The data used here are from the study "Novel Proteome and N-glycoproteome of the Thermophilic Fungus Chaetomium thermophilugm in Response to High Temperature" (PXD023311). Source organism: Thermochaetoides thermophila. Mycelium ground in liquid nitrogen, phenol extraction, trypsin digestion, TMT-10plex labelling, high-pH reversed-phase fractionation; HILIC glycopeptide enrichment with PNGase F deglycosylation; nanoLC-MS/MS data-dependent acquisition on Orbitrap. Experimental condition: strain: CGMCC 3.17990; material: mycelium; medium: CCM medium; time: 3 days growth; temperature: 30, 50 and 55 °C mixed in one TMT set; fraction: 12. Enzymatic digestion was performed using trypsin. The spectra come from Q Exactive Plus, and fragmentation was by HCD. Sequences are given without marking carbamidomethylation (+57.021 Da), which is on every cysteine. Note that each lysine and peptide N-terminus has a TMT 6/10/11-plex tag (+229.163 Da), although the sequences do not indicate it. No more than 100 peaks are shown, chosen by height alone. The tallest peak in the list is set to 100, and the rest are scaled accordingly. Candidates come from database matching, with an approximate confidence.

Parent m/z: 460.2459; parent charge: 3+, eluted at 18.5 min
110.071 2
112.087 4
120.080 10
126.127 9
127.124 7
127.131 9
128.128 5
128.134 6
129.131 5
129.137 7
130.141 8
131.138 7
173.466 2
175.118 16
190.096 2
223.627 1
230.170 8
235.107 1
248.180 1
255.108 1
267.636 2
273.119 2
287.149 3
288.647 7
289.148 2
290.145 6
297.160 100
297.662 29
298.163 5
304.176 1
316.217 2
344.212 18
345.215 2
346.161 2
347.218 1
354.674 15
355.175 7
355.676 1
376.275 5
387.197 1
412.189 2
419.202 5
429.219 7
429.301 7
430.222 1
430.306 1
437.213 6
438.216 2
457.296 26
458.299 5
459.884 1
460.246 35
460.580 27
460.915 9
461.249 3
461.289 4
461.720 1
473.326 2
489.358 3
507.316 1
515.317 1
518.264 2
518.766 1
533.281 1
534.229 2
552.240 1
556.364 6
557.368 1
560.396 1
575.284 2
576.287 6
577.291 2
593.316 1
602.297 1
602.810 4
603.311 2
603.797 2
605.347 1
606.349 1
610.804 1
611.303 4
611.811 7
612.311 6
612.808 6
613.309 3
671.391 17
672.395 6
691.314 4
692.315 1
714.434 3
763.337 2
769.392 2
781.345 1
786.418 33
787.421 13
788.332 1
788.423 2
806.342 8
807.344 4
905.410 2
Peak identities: 175.118: y1 | 290.145: y2 | 223.627: y3^2+ | 593.316: y4 | 297.160: y4^2+ | 354.674: y5^2+ | 412.189: y6^2+ | 518.264: y8^2+ | 344.212: b1 | 457.296: b2 | 556.364: b3 | 671.391: b4 | 786.418: b5 | 602.810: b8^2+ | 273.119: y2-NH3 | 429.219: y3-NH3 | 576.287: y4-NH3 | 288.647: y4-NH3^2+ | 691.314: y5-NH3 | 346.161: y5-NH3^2+ | 806.342: y6-NH3 | 905.410: y7-NH3 | 769.392: b5-NH3 | 316.217: a1 | 429.301: a2 | 460.246: p^3+ | 304.176: internal FR | 419.202: internal DFR | 534.229: internal DDFR | 112.087: Imm-R-NH3 | 120.080: Imm-F | 230.170: whole tag | 126.127: tag reporter | 127.124: tag reporter | 127.131: tag reporter | 128.128: tag reporter | 128.134: tag reporter | 129.131: tag reporter | 129.137: tag reporter | 130.141: tag reporter | 131.138: tag reporter | 289.148: y4-NH3^2+ isotope | 297.662: y4^2+ isotope | 298.163: y4^2+ 2nd isotope | 345.215: b1 isotope | 355.175: y5^2+ isotope | 355.676: y5^2+ 2nd isotope | 430.222: y3-NH3 isotope | 430.306: a2 isotope | 458.299: b2 isotope | 460.580: p^3+ isotope | 460.915: p^3+ 2nd isotope | 461.249: p^3+ 3rd isotope | 518.766: y8^2+ isotope | 557.368: b3 isotope | 577.291: y4-NH3 isotope | 603.311: b8^2+ isotope | 672.395: b4 isotope | 692.315: y5-NH3 isotope | 787.421: b5 isotope | 788.423: b5 2nd isotope | 807.344: y6-NH3 isotope
Candidate peptides:
  NLVDDFRDR | 99%
Calculated monoisotopic mass: 1377.7204 Da | Mass error: -3.3 ppm | Explained intensity: 86% | Measured neutral mass: 1377.716 Da | Order taken from the database: none